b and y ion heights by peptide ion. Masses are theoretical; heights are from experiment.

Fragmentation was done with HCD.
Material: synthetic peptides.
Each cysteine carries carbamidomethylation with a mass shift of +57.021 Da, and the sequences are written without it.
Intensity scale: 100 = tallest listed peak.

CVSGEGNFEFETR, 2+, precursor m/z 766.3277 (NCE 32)
175.1190(12) y1
260.1064(45) b2
276.1666(49) y2
347.1384(20) b3
404.1598(4) b4
405.2092(10) y3
500.2302(1) y8(2+)
533.2025(1) b5
552.2776(22) y4
564.7515(3) y9(2+)
590.2239(1) b6
593.2622(1) y10(2+)
681.3203(16) y5
704.2668(2) b7
828.3887(12) y6
851.3352(1) b8
942.4316(6) y7
999.4531(37) y8
1128.4956(5) y9
1185.5171(24) y10
1272.5491(100) y11
1371.6176(4) y12

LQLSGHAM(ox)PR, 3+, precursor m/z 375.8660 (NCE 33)
175.1190(39) y1
242.1499(40) b2
272.1717(61) y2
314.1552(85) y5(2+)
342.6660(33) y6(2+)
386.1819(65) y7(2+)
419.2071(26) y3
442.7240(13) y8(2+)
490.2442(100) y4
627.3032(19) y5
684.3246(23) y6
771.3566(34) y7

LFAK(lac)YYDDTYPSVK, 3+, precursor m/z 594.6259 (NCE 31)
147.1128(39) y1
215.6366(13) y4(2+)
246.1812(13) y2
261.1598(50) b2
297.1683(9) y5(2+)
332.1969(21) b3
333.2133(17) y3
405.2056(10) y7(2+)
430.2660(100) y4
487.2369(19) b7(2+)
532.3130(46) b4
544.7504(2) b8(2+)
593.3293(25) y5
694.3770(21) y6
695.3763(9) b5
725.8405(3) y11(2+)
768.8483(9) b12(2+)
809.4039(31) y7
924.4309(27) y8
973.4666(1) b7
1087.4943(1) y9
1088.4935(3) b8

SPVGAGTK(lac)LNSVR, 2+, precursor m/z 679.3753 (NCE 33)
175.1190(14) y1
185.0921(28) b2
284.1605(9) b3
341.1819(12) b4
361.2194(3) y3
412.2191(7) b5
469.2405(3) b6
475.2623(9) y4
537.7988(2) y10(2+)
588.3464(11) y5
635.8593(9) y12(2+)
788.4625(9) y6
889.5101(11) y7
946.5316(48) y8
1017.5687(20) y9
1074.5902(100) y10
1173.6586(32) y11

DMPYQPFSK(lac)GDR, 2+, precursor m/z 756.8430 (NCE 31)
175.1190(22) y1
247.0747(4) b2
290.1459(3) y2
344.1275(7) b3
347.1674(6) y3
391.1956(4) y6(2+)
439.7220(1) y7(2+)
503.7513(1) y8(2+)
507.1908(1) b4
547.2834(7) y4
633.8093(13) y10(2+)
634.3155(14) y5
635.2494(3) b5
781.3839(3) y6
878.4366(100) y7
966.4026(1) b8
1006.4952(16) y8
1166.5187(6) b9
1169.5586(9) y9
1266.6113(12) y10

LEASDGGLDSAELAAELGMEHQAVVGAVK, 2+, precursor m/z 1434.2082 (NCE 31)
147.1128(9) y1
243.1339(34) b2
374.2398(34) y4
473.3082(29) y5
516.2300(13) b5
572.3766(18) y6
630.2729(43) b7
643.4138(16) y7
743.3570(14) b8
771.4723(26) y8
858.3840(6) b9
908.5312(43) y9
926.4853(36) y18(2+)
945.4160(7) b10
1016.4531(29) b11
1113.0050(10) b22(2+)
1145.4957(17) b12
1176.5968(100) y24(2+)
1225.6357(27) y12
1277.6263(18) y26(2+)
1313.1449(46) y27(2+)
1329.6168(4) b14
1377.6661(5) y28(2+)
1467.7625(18) y14
1529.6965(17) b16
1538.7996(14) y15
1609.8367(7) y16
1851.9633(6) y18

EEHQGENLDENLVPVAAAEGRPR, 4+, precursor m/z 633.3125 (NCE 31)
175.1190(15) y1
259.0925(1) b2
272.1717(5) y2
341.8613(7) y10(3+)
355.6407(1) b6(2+)
374.8841(1) y11(3+)
378.7092(1) y7(2+)
396.1514(3) b3
412.6621(2) b7(2+)
414.2278(5) y8(2+)
463.7620(3) y9(2+)
469.2041(1) b8(2+)
485.2943(3) y4
512.2883(100) y10(2+)
526.7176(2) b9(2+)
561.8226(27) y11(2+)
591.2389(3) b10(2+)
614.3369(3) y5
618.3646(6) y12(2+)
648.2604(4) b11(2+)
675.3860(10) y13(2+)
685.3740(7) y6
704.8024(4) b12(2+)
710.2740(3) b6
739.9073(8) y14(2+)
754.3366(1) b13(2+)
797.4208(10) y15(2+)
852.3972(1) b15(2+)
853.9628(1) y16(2+)
887.9158(1) b16(2+)
926.5167(1) y9
937.4010(4) b8
975.5056(1) y18(2+)
1023.5694(3) y10
1052.4280(5) b9
1122.6378(1) y11
1181.4706(2) b10
1295.5134(5) b11
1408.5975(1) b12